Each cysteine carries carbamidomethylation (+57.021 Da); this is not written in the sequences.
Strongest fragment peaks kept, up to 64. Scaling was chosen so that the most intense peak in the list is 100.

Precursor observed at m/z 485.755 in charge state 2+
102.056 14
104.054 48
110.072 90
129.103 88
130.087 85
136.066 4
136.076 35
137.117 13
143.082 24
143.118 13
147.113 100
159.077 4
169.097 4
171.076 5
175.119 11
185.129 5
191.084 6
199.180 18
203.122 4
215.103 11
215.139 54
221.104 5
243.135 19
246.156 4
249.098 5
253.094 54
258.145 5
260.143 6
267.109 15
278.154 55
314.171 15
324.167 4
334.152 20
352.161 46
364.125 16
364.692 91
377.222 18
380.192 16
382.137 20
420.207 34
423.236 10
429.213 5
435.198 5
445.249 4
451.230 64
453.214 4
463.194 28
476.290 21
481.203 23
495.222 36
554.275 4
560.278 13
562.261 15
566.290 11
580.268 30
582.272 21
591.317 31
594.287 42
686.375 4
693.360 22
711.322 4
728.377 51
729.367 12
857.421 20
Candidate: IEHDVVMK
Posterior probability: 0.99
Molecular formula: C42H71N11O13S | Calculated monoisotopic mass: 969.4954 Da | Explained intensity: 78% | Backbone bonds with an ion: 7 of 7 | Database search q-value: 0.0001 | Species: Homo sapiens
Ions assigned: 102.056 [imm. E], 104.054 [imm. M], 110.072 [imm. H], 129.103 [y1-H2O], 130.087 [y1-NH3], 147.113 [y1], 215.103 [internal DV], 215.139 [a2], 243.135 [b2], 249.098 [internal EH-H2O], 253.094 [internal HD], 260.143 [y2-H2O], 267.109 [internal EH], 278.154 [y2], 314.171 [internal DVV], 352.161 [internal HDV], 364.125 [internal EHD-H2O], 364.692 [y6^2], 377.222 [y3], 380.192 [b3], 382.137 [internal EHD], 420.207 [y7-H2O^2], 429.213 [y7^2], 451.230 [internal HDVV], 476.290 [y4], 481.203 [internal EHDV], 495.222 [b4], 566.290 [a5], 591.317 [y5], 594.287 [b5], 693.360 [b6], 728.377 [y6], 857.421 [y7]

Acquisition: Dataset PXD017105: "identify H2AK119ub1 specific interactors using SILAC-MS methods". Organism(s): Homo sapiens. Conditions of this sample: strain: HEK293T; material: nuclear extract pull-down; extract: mononucleosome pull-down, in-gel digest; bait: H2AK119ub1 mononucleosome and unmodified H2A mononucleosome mixed. Protease for the digest: trypsin. Mass spectrometer Q Exactive, fragmentation HCD.